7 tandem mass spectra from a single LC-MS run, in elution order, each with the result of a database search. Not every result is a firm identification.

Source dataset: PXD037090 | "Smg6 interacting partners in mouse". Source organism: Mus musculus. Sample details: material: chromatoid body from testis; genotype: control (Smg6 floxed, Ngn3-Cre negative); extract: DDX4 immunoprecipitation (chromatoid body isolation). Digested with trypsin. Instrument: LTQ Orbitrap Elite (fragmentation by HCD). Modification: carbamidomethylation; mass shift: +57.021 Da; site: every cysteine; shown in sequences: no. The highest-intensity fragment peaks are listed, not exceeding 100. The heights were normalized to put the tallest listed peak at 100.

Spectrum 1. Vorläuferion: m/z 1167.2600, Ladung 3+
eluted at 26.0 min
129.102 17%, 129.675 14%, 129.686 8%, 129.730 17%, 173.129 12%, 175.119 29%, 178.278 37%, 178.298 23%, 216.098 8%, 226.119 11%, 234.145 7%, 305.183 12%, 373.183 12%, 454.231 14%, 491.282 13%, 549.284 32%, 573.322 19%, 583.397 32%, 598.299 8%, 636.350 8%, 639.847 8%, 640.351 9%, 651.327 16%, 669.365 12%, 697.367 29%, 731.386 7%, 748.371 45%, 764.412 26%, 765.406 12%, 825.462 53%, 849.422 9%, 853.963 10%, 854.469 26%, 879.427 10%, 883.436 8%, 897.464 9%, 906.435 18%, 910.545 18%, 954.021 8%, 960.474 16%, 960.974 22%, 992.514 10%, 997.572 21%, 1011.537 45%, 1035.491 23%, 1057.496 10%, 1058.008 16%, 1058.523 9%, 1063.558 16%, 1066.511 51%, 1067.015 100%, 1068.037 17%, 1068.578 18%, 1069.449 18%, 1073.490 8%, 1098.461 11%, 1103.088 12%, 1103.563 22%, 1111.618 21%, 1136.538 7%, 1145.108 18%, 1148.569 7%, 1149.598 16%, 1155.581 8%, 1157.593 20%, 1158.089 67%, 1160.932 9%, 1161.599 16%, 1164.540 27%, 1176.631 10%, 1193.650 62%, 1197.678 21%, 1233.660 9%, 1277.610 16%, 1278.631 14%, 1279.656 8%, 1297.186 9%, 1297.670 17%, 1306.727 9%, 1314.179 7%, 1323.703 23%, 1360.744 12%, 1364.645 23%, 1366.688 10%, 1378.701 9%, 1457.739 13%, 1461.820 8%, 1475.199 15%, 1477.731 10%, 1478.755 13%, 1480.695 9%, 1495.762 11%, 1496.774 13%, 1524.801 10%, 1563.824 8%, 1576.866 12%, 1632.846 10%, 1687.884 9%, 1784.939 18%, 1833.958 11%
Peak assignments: {"y2": 234.145, "y3": 305.183, "y5": 491.282, "y6": 651.327, "y7": 748.371, "y8": 849.422, "y9": 906.435, "y10": 1035.491, "y11": 1164.540, "y12": 1277.610, "y13": 1364.645, "y14": 1477.731, "y29^2": 1563.824, "b3": 373.183, "b5": 598.299, "b6": 697.367, "b7": 825.462, "b11^2": 639.847, "b15^2": 853.963, "b16^2": 897.464, "b17^2": 954.021, "b18^2": 1011.537, "b23^2": 1297.186, "y1-H2O": 129.102, "b10-H2O^2": 573.322, "b13-NH3^2": 731.386, "b20-NH3^2": 1103.088, "b27-H2O^2": 1495.762, "precursor-H2O^3": 1160.932, "int EPQV": 454.231, "b11^2 13C": 640.351, "b15^2 13C": 854.469}
Leading candidate: SREPQVKPQLDLSIDSLDLSLEEGTPCSVASK as its M+1 isotope
P(correct): 0.99
Calculated monoisotopic mass: 3497.7559 Da; Protein match: Nuclear mitotic apparatus protein 1 (Numa1, E9Q7G0); Species: Mus musculus; Order taken from the database: S1-E3, P4-Q5, P8-D11, L12-D15, S28-V29, S31-K32

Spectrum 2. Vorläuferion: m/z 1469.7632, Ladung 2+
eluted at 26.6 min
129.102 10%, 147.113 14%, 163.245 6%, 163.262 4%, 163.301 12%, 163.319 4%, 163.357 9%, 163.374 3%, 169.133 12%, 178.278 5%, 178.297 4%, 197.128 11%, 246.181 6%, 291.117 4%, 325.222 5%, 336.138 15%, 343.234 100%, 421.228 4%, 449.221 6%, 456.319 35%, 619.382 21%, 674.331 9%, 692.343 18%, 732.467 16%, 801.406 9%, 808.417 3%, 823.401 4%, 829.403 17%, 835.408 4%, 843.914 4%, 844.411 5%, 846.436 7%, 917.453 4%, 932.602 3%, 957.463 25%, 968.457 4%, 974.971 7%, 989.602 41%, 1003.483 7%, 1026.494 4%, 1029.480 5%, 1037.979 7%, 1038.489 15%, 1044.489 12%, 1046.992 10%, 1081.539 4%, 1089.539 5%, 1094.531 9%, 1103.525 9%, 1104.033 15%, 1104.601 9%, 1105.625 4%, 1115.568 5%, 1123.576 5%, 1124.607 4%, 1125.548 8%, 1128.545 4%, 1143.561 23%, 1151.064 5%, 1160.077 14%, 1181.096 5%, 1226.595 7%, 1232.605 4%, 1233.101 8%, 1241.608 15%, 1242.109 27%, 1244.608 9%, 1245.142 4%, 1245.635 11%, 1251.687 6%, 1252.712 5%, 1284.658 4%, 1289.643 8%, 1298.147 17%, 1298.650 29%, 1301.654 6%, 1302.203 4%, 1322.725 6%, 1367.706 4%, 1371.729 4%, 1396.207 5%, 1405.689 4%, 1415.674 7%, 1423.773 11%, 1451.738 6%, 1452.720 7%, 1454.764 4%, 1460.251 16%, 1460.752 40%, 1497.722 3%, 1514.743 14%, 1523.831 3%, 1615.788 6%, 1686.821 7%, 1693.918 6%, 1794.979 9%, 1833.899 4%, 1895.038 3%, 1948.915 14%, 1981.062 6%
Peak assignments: {"y1": 147.113, "y2": 246.181, "y3": 343.234, "y4": 456.319, "y5": 619.382, "y6": 732.467, "y9": 989.602, "y11": 1251.687, "y12": 1322.725, "y13": 1423.773, "y16": 1693.918, "y17": 1794.979, "y19": 1981.062, "y22^2": 1181.096, "y23^2": 1245.142, "b3": 336.138, "b4": 449.221, "b6": 692.343, "b7": 829.403, "b8": 957.463, "b9": 1044.489, "b10": 1143.561, "b11": 1244.608, "b13": 1415.674, "b14": 1514.743, "b15": 1615.788, "b16": 1686.821, "b16^2": 843.914, "b17": 1833.899, "b17^2": 917.453, "b18": 1948.915, "b18^2": 974.971, "b19^2": 1003.483, "b20^2": 1046.992, "b21^2": 1103.525, "b22^2": 1160.077, "b23^2": 1241.608, "b24^2": 1298.147, "b26^2": 1396.207, "y1-H2O": 129.102, "y3-H2O": 325.222, "b6-H2O": 674.331, "b9-H2O": 1026.494, "b10-H2O": 1125.548, "b11-H2O": 1226.595, "b14-NH3": 1497.722, "b16-NH3^2": 835.408, "b20-H2O^2": 1037.979, "b20-NH3^2": 1038.489, "b21-H2O^2": 1094.531, "b22-H2O^2": 1151.064, "b23-H2O^2": 1232.605, "b23-NH3^2": 1233.101, "b24-NH3^2": 1289.643, "a4": 421.228, "a7": 801.406, "a10": 1115.568, "precursor-H2O^2": 1460.251, "precursor-NH3^2": 1460.752, "int PV-CO": 169.133, "int PV": 197.128, "b16^2 13C": 844.411, "b21^2 13C": 1104.033, "b23^2 13C": 1242.109, "y23^2 13C": 1245.635, "b24^2 13C": 1298.650}
Leading candidate: FGMLKDHQSVTGNVTAFDGSILYLPVK as its M+1 isotope
P(correct): 0.99
Calculated monoisotopic mass: 2936.5106 Da; Protein match: Piwi-like protein 2 (Piwil2, Q8CDG1); Species: Mus musculus; Order taken from the database: F1-M3, G12-N13

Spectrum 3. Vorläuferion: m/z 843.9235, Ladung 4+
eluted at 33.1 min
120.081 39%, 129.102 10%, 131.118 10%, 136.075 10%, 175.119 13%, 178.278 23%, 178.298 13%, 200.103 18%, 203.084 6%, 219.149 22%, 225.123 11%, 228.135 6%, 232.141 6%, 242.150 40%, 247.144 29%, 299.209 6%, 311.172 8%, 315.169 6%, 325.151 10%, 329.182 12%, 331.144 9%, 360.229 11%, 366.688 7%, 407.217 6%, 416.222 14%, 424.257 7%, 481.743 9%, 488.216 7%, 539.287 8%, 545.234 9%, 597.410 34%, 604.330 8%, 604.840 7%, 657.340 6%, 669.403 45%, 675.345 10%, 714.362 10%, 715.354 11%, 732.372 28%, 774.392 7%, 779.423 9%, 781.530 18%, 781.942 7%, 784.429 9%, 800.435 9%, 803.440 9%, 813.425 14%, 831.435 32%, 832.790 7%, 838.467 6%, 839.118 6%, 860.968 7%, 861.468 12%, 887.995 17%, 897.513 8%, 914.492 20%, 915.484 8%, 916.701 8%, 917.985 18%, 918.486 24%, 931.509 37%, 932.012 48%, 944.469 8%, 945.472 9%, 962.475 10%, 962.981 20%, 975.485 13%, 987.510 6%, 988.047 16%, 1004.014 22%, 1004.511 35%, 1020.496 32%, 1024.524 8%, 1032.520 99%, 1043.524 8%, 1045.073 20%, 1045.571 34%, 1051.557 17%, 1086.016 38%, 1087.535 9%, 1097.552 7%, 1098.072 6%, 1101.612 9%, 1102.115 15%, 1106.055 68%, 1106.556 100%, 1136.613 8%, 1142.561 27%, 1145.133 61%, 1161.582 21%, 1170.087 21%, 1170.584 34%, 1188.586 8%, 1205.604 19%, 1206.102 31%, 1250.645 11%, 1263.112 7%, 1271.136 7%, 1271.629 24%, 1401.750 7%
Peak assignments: {"y1": 175.119, "y5": 597.410, "y5^2": 299.209, "y7": 781.530, "y12": 1401.750, "y13^2": 779.423, "y14^2": 860.968, "y15^2": 917.985, "y16^2": 975.485, "y17^2": 1004.014, "y18^2": 1032.520, "y19^2": 1106.055, "y20^2": 1170.087, "y21^2": 1205.604, "y22^2": 1271.136, "b2": 200.103, "b7": 675.345, "b8": 732.372, "b9": 831.435, "b10": 962.475, "b12": 1161.582, "y19-NH3^2": 1097.552, "b4-NH3": 325.151, "b5-NH3": 488.216, "b6-NH3": 545.234, "b7-H2O": 657.340, "b8-H2O": 714.362, "b9-H2O": 813.425, "b10-H2O": 944.469, "a9": 803.440, "int GLG": 228.135, "int MAQ": 331.144, "imm F": 120.081, "imm Y": 136.075, "y14^2 13C": 861.468, "y15^2 13C": 918.486, "b10-H2O 13C": 945.472, "y17^2 13C": 1004.511, "y19^2 13C": 1106.556, "y20^2 13C": 1170.584, "y21^2 13C": 1206.102, "y22^2 13C": 1271.629}
Leading candidate: QAAAYGLGVMAQFGGDNYRPFCTDALPLLVR as its M+1 isotope
P(correct): 0.99
Calculated monoisotopic mass: 3370.6591 Da; Protein match: Importin-5 (Ipo5, Q8BKC5); Species: Mus musculus; Order taken from the database: Q1-A2, A3-L7, P20-D24, A25-L26, P27-V30

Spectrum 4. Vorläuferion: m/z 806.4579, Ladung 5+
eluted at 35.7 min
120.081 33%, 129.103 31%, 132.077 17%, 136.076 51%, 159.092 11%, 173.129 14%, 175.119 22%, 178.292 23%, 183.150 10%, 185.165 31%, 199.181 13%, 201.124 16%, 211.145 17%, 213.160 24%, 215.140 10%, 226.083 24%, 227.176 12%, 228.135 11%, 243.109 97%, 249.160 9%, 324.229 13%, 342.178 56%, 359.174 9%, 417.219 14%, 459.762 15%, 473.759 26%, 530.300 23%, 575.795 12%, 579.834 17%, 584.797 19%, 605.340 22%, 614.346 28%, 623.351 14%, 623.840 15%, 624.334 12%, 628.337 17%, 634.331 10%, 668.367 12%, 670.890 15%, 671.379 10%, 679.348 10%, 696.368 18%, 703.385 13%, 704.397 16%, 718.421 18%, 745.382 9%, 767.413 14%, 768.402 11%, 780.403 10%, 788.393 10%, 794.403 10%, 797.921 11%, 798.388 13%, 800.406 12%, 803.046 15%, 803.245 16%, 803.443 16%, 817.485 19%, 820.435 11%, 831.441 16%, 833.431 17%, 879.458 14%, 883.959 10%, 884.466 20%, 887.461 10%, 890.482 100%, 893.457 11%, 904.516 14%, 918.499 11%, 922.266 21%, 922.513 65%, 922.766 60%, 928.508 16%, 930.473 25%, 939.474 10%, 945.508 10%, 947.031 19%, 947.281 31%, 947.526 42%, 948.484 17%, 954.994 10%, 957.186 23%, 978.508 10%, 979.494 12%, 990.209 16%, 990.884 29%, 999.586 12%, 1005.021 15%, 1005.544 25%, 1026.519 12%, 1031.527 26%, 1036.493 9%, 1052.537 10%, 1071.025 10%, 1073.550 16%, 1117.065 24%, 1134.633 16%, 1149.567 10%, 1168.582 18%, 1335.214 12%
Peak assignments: {"y1": 175.119, "y7": 767.413, "y8": 930.473, "y9": 1031.527, "y10": 1168.582, "y10^2": 584.797, "y11^2": 634.331, "y16^2": 883.959, "y17^2": 948.484, "y18^2": 1005.021, "y19^2": 1073.550, "y20^2": 1117.065, "y22^3": 820.435, "y24^2": 1335.214, "y24^3": 890.482, "y26^3": 957.186, "y27^3": 990.209, "b2": 243.109, "b3": 342.178, "b6": 696.368, "b7": 833.431, "b7^2": 417.219, "b8^2": 473.759, "b9^2": 530.300, "b10^2": 579.834, "b11^2": 623.351, "b27^3": 999.586, "y10-H2O^2": 575.795, "y17-H2O^2": 939.474, "b2-NH3": 226.083, "b6-NH3": 679.348, "b8-H2O": 928.508, "b11-H2O^2": 614.346, "b12-H2O^2": 670.890, "b12-NH3^2": 671.379, "int SI-CO": 173.129, "int IP-CO": 183.150, "int LV-CO": 185.165, "int LL-CO": 199.181, "int SI": 201.124, "int IP": 211.145, "int LV": 213.160, "int LL": 227.176, "int QV": 228.135, "int IPL": 324.229, "int PKEHL": 605.340, "int PKEHLL": 718.421, "imm Y": 136.076, "y16^2 13C": 884.466}
Leading candidate: NQVPKEHLLVSIPLLISHLEAESIVVHTYAAHALER as its M+1 isotope
P(correct): 0.90
Calculated monoisotopic mass: 4026.2055 Da; Protein match: Exportin-2 (Cse1l, Q9ERK4); Species: Mus musculus; Order taken from the database: N1-Q2, P4-E6, P13-L14, A21-V25, A30-E35

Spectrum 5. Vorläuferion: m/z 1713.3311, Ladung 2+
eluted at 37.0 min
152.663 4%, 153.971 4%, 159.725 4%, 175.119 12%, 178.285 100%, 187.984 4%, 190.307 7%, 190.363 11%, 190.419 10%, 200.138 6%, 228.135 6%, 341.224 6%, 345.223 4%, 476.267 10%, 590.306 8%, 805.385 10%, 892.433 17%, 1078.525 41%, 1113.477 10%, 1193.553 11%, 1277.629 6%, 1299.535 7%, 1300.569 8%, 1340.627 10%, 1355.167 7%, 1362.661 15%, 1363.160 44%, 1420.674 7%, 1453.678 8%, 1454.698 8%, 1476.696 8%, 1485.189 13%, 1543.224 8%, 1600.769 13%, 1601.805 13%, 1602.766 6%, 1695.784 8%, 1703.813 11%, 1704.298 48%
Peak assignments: {"y1": 175.119, "y3": 345.223, "y4": 476.267, "y5": 590.306, "y7": 805.385, "y8": 892.433, "y10": 1078.525, "y11": 1193.553, "y12": 1340.627, "y14": 1600.769, "y24^2": 1362.661, "b2": 228.135, "b3": 341.224, "b10": 1113.477, "b11": 1299.535, "b15": 1695.784, "a2": 200.138, "precursor-NH3^2": 1703.813, "y24^2 13C": 1363.160}
Leading candidate: NLIDEDGNNQWPEGLKFLFDSVSSQNMGLR as its M+2 isotope
P(correct): 0.85
Other contenders: something unlisted (0.15)
Calculated monoisotopic mass: 3422.6201 Da; Protein match: Importin-5 (Ipo5, Q8BKC5); Species: Mus musculus; Order taken from the database: N1-L2, D4-D6, G7-Q10, P12-L15, F17-L18, S21-V22, S24-Q25, G28-L29

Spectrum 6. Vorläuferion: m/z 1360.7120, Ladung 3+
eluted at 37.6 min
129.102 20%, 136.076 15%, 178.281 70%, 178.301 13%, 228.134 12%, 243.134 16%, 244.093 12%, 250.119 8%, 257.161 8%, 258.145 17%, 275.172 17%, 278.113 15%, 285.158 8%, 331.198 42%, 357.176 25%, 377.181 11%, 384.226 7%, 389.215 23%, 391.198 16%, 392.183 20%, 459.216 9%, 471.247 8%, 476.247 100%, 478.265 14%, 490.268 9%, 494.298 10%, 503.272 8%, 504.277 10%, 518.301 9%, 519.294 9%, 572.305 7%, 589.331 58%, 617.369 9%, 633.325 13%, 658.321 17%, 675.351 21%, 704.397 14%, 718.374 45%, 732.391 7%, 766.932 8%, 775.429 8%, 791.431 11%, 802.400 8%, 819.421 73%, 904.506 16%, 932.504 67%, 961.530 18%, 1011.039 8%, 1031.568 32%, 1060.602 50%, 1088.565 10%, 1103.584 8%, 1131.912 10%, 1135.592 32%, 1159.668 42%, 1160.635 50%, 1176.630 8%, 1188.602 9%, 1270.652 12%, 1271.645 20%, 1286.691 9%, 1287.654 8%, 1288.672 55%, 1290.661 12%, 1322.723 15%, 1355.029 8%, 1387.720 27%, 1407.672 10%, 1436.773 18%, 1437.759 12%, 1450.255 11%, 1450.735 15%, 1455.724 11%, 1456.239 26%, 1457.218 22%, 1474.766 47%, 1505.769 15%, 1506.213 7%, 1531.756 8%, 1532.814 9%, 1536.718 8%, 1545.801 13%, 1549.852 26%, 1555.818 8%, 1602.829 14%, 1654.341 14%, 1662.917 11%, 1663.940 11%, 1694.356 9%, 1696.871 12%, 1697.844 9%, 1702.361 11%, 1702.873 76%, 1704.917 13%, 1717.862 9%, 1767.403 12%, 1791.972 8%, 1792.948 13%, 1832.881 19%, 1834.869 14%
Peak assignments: {"y2": 275.172, "y3": 389.215, "y4": 476.247, "y5": 589.331, "y6": 718.374, "y7": 819.421, "y8": 932.504, "y9": 1031.568, "y10": 1160.635, "y11": 1288.672, "y12": 1387.720, "y13": 1474.766, "y14": 1545.801, "y15": 1602.829, "y16": 1717.862, "y17": 1832.881, "b5": 617.369, "b6": 704.397, "b7": 791.431, "b8": 904.506, "b9": 961.530, "b10": 1060.602, "b11": 1159.668, "b12": 1322.723, "b13": 1436.773, "b14": 1549.852, "b14^2": 775.429, "b15": 1662.917, "b16": 1791.972, "y1-H2O": 129.102, "y2-H2O": 257.161, "y2-NH3": 258.145, "y4-NH3": 459.216, "y5-NH3": 572.305, "y7-NH3": 802.400, "y11-H2O": 1270.652, "y11-NH3": 1271.645, "b14-NH3": 1532.814, "b14-NH3^2": 766.932, "int NI": 228.134, "int EL": 243.134, "int DQ": 244.093, "int YN-CO": 250.119, "int YN": 278.113, "int LDQ": 357.176, "int VYN": 377.181, "int YNI": 391.198, "int LELD": 471.247, "int VYNI": 490.268, "int YNIL": 504.277, "imm Y": 136.076}
Leading candidate: VKELFSSLGVVYNILELDQVDDGASVQEVLTEISNQK as its M+1 isotope
P(correct): 0.98
Calculated monoisotopic mass: 4078.0998 Da; Protein match: Thioredoxin reductase 3 (Txnrd3, Q99MD6); Species: Mus musculus; Order taken from the database: V1-F5, L17-V20, Q36-K37

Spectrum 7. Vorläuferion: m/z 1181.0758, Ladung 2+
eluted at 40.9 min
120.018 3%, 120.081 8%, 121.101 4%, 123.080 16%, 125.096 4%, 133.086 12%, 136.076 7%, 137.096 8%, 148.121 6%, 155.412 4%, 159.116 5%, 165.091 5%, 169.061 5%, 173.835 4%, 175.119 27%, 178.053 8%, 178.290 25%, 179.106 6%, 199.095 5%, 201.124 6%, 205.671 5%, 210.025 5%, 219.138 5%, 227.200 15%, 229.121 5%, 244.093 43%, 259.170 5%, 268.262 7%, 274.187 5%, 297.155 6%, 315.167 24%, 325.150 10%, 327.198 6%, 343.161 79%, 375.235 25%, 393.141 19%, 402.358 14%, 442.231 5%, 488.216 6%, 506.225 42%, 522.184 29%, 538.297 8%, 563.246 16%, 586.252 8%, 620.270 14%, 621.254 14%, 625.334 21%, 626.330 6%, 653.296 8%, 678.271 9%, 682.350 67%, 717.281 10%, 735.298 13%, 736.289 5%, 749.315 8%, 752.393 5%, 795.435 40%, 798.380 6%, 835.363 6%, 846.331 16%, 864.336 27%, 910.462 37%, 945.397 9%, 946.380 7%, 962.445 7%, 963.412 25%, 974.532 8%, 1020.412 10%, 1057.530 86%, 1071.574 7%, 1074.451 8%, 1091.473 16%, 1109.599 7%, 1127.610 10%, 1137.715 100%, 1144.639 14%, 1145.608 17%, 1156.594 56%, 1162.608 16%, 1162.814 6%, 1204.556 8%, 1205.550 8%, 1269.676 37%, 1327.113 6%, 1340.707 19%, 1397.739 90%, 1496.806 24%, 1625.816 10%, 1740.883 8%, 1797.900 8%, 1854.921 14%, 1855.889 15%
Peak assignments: {"y1": 175.119, "y2": 274.187, "y3": 375.235, "y4": 538.297, "y5": 625.334, "y6": 682.350, "y7": 795.435, "y8": 910.462, "y9": 1057.530, "y10": 1156.594, "y11": 1269.676, "y12": 1340.707, "y13": 1397.739, "y14": 1496.806, "y16": 1740.883, "y17": 1797.900, "y18": 1854.921, "b8": 736.289, "b13": 1205.550, "b10-H2O": 946.380, "b12-H2O": 1074.451, "int TV": 201.124, "int YGGD": 393.141, "imm F": 120.081, "imm Y": 136.076}
Leading candidate: [+43.0058]-SGGVYGGDEVGALVFDIGSYTVR
P(correct): 0.45
Other contenders: something unlisted (0.55)